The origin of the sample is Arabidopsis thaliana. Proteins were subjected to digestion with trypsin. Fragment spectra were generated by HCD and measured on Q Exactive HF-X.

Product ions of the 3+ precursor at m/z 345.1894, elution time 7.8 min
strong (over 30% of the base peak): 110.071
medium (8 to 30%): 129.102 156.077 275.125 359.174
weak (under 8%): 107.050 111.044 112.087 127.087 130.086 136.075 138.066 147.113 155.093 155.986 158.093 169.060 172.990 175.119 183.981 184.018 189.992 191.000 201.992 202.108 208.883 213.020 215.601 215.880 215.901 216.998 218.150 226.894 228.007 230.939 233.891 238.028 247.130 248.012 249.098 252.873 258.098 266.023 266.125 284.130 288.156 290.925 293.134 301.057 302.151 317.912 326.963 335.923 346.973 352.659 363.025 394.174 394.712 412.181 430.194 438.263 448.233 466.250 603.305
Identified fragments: 147.11 (y(1) +K), 218.15 (y(2) +A), 266.13 (b(2) +HQ), 603.31 (b(5) +LSH), 302.15 (b(5)++), 359.17 (b(6)++ +N), 129.10 (y(1)-H2O), 130.09 (y(1)-NH3), 249.10 (b(2)-NH3), 448.23 (b(4)-H2O), 110.07 (imm. H)
Interpretation: HQLSHNVAK
Probability: 98%
Elemental formula: C44H72N16O13
Calculated mass: 1032.5465 Da
Precursor neutral mass: 1032.546 Da
Residues whose order the peaks leave open: H1-Q2, L3-H5